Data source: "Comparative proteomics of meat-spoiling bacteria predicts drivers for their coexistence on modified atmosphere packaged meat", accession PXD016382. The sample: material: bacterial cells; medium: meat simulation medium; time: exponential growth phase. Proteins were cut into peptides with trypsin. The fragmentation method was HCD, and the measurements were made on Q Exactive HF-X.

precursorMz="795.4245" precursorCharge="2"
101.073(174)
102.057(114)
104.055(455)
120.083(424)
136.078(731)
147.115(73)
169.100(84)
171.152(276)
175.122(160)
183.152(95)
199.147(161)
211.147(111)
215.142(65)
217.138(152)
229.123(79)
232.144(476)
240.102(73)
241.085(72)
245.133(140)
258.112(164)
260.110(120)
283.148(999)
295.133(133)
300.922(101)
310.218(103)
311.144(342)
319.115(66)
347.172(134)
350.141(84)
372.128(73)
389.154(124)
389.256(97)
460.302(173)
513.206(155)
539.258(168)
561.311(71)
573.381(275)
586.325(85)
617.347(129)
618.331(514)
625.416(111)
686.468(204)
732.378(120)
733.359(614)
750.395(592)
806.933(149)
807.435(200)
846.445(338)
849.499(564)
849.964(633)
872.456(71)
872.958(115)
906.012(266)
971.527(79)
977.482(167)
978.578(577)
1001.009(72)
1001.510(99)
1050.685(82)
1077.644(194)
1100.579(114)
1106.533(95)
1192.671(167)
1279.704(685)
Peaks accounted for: y1 +R (175.122), y3 +TI (389.256), y5 +IA (573.381), y6 +I (686.468), y8 +EY (978.578), y9 +V (1077.644), y10 +D (1192.671), y11 +S (1279.704), b2 +YF (311.144), b4 +SD (513.206), a2 (283.148), int. FSD (350.141), Imm-E (102.057), Imm-F (120.083), Imm-Y (136.078)
Best hit: YFSDVEYIIATIR [very strong]
Modifications: none
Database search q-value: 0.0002
Precursor neutral mass: 1588.834 Da